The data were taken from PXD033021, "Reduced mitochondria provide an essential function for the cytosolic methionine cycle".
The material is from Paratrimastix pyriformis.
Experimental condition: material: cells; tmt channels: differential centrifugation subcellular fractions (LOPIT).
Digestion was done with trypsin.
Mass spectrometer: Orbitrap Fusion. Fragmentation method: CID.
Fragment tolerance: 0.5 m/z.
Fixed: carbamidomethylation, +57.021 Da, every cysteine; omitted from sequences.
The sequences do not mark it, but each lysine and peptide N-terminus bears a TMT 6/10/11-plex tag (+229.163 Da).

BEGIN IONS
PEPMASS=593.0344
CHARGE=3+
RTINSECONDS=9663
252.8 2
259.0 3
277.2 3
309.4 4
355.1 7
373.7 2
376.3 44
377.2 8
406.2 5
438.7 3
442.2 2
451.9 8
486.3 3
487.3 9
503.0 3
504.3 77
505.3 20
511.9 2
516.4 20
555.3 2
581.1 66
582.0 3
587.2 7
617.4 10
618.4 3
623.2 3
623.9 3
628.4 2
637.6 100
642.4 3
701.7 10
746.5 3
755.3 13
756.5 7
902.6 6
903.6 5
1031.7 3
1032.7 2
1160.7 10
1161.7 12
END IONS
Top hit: IVLSIFEEIQK (high, 99%)
PTMs: only the fixed ones; Chemical formula: C78[13C]8H143N15[15N]2O22; Calculated monoisotopic mass: 1776.0803 Da; Backbone bonds with an ion: 9 of 10; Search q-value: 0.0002; Protein: THUMP domain-containing protein (PAPYR_1522, A0ABQ8URU2); Protein's organism: Paratrimastix pyriformis; Measured neutral mass: 1776.081 Da
Assignments:
| m/z | ion |
|---|---|
| 252.8 | y2(2+) |
| 309.4 | y3(2+) |
| 373.7 | y4(2+) |
| 376.3 | y1 |
| 377.2 | y1+i |
| 442.2 | b2 |
| 451.9 | b6(2+) |
| 486.3 | y2-18 |
| 487.3 | y2-17 |
| 503.0 | y6-18(2+) |
| 504.3 | y2 |
| 505.3 | y2+i |
| 511.9 | y6(2+) |
| 516.4 | b7(2+) |
| 555.3 | b3 |
| 581.1 | b8(2+) |
| 587.2 | precursor-18(3+) |
| 617.4 | y3 |
| 618.4 | y3+i |
| 628.4 | b9-18(2+) |
| 637.6 | b9(2+) |
| 642.4 | b4 |
| 701.7 | b10(2+) |
| 746.5 | y4 |
| 755.3 | b5 |
| 756.5 | b5+i |
| 902.6 | b6 |
| 1031.7 | b7 |
| 1160.7 | b8 |